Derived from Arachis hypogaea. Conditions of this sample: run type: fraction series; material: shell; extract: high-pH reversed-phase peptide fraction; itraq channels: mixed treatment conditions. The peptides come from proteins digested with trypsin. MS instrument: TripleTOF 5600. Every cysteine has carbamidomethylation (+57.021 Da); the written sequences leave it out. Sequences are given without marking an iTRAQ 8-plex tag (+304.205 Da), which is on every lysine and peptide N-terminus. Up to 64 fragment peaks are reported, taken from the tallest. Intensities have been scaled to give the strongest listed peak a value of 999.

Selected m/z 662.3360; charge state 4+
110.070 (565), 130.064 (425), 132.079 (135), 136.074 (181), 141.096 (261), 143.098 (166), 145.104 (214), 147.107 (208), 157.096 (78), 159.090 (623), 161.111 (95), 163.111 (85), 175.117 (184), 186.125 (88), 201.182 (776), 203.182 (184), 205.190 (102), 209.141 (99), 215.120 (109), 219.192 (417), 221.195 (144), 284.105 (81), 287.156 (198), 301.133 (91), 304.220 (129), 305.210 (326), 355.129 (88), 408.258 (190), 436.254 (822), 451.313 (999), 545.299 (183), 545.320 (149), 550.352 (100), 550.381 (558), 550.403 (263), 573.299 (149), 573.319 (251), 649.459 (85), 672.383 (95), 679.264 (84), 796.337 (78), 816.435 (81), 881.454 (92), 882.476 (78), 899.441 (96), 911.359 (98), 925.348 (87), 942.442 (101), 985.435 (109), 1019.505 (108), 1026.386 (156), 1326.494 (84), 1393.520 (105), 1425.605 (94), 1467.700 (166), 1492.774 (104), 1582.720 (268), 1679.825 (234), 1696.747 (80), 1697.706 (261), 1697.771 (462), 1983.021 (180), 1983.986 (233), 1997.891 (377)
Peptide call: MHVTMDRYEN[+0.9840]DWNVVK (fair); or MHVTMDRYENDWN[+0.9840]VVK (speculative); or MHVTMDRYENDWNVVK selected as M+1 (speculative)
Marked peaks for the leading candidate: 110.070 is imm. H, 136.074 is imm. Y, 159.090 is imm. W, 287.156 is b2++, 408.258 is a1+, 436.254 is b1+, 451.313 is y1+, 545.320 is a2+, 550.381 is y2+, 573.319 is b2+, 649.459 is y3+, 672.383 is b3+, 1019.505 is b6+, 1467.700 is b9+, 1582.720 is b10+, 1697.771 is b11+, 1997.891 is b13+